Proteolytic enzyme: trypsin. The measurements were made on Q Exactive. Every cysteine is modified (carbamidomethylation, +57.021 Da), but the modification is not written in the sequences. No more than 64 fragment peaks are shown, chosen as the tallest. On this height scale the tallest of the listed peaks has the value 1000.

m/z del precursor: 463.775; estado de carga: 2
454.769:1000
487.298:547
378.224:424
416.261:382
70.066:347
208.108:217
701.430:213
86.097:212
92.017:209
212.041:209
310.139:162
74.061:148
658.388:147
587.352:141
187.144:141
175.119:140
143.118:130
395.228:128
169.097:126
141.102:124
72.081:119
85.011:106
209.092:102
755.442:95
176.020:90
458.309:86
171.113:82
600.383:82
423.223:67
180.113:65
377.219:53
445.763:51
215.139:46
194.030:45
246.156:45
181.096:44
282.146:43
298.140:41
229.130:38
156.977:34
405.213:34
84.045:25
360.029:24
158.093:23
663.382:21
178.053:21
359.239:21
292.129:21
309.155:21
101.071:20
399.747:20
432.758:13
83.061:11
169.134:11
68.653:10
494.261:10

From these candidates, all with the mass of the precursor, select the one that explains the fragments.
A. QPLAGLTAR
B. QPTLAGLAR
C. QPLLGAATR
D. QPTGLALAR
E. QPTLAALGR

B, peptide QPTLAGLAR.

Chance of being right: 99%
Fragment matches:
70.07 → imm P
74.06 → imm T
84.05 → imm Q-NH3
86.10 → imm L/I
101.07 → a1
143.12 → int(GL-CO)
158.09 → y1-NH3
171.11 → int(GL)
175.12 → y1
187.14 → int(TL-CO)
208.11 → b2-H2O
209.09 → b2-NH3
215.14 → int(TL)
229.13 → y2-NH3
246.16 → y2
309.16 → b3-H2O
310.14 → b3-NH3
359.24 → y3
399.75 → y8(2+)
416.26 → y4
423.22 → b4-NH3
454.77 → prec-H2O(2+)
487.30 → y5
494.26 → b5-NH3
600.38 → y6
663.38 → b7-H2O
701.43 → y7